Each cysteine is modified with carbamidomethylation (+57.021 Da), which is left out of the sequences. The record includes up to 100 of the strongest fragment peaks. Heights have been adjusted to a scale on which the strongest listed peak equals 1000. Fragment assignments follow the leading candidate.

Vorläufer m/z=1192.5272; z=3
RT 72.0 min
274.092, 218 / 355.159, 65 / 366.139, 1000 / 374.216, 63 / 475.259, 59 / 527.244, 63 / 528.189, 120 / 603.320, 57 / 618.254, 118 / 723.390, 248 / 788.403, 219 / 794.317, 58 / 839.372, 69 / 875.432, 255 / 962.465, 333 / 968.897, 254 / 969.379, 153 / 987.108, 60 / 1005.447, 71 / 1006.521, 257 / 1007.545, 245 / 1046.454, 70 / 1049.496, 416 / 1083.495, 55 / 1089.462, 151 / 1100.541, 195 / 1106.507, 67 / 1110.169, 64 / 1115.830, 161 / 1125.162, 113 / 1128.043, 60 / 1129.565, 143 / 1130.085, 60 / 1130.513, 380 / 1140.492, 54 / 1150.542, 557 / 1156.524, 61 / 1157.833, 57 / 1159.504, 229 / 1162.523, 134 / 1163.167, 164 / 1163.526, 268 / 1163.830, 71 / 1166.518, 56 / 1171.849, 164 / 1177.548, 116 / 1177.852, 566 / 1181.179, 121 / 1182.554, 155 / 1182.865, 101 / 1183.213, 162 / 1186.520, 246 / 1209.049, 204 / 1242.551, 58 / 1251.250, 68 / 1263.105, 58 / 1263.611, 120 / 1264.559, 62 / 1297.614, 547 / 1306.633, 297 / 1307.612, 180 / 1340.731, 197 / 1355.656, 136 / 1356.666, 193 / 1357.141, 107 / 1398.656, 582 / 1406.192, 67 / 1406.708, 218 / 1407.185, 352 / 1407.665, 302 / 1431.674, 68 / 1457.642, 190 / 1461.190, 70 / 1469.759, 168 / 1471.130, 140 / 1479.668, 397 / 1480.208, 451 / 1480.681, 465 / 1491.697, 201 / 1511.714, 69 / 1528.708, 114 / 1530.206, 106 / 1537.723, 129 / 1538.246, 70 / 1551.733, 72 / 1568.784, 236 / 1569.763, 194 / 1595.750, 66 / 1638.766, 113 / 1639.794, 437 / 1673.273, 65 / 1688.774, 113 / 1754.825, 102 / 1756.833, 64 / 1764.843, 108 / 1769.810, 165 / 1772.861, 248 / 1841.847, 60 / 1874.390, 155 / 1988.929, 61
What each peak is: no ion series assigned
Rank 1: unassigned

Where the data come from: Species of origin: Homo sapiens. The sample: material: depleted plasma; treatment: adalimumab; clinical group: axial spondyloarthritis, non-responder. The protein sample was treated with trypsin for digestion. Spectra were acquired on Q Exactive HF.